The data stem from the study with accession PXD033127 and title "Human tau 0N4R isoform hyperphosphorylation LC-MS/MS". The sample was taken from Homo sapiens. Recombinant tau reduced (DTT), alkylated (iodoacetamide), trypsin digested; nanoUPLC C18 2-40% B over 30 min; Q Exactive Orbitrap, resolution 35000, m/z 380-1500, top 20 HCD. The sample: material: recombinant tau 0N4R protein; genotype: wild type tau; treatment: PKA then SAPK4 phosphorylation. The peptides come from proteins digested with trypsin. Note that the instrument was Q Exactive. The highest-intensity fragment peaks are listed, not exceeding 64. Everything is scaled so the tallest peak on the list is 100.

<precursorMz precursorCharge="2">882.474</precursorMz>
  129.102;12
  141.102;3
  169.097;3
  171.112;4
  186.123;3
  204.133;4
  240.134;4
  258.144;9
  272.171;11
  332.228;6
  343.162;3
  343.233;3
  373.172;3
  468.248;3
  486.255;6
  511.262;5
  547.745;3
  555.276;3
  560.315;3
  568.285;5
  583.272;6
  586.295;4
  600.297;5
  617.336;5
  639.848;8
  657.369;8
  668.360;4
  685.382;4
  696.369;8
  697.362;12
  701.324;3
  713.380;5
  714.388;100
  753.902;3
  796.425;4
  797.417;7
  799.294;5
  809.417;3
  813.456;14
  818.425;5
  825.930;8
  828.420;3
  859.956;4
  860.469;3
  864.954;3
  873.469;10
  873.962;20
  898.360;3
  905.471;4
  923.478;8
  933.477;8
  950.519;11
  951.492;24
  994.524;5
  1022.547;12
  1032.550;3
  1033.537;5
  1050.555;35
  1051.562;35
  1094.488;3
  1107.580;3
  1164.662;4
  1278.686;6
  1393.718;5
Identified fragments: y(2) +K(cam)K at 332.228, y(5) +GGN at 560.315, y(6) +G at 617.336, y(7) +P at 714.388, y(8) +V at 813.456, y(9) +H at 950.519, y(10) +T at 1051.562, y(12) +NI at 1278.686, y(12)++ at 639.848, y(13) +D at 1393.718, y(13)++ at 697.362, y(14)++ +L at 753.902, y(15)++ +S at 797.417, y(16)++ +G at 825.930, b(2) +IG at 171.112, b(3) +S at 258.144, b(5) +LD at 486.255, b(6) +N at 600.297, b(7) +I at 713.380, b(9) +TH at 951.492, b(10) +V at 1050.555, b(16)++ at 809.417, y(1)-H2O at 129.102, b(3)-H2O at 240.134, b(5)-H2O at 468.248, b(6)-NH3 at 583.272, b(8)-H2O at 796.425, b(9)-H2O at 933.477, b(10)-H2O at 1032.550, b(10)-NH3 at 1033.537, a(7) at 685.382, prec-H2O++ at 873.469, prec-NH3++ at 873.962, internal LDN at 343.162, internal GSLD at 373.172, internal PGGGNK(cam) at 568.285
Best candidate: IGSLDNITHVPGGGNK(cam)K
Estimated probability: 65%
Also possible: IGSLDNITHVPGGGNKK(cam), probability 5%
Precursor neutral mass: 1762.933 Da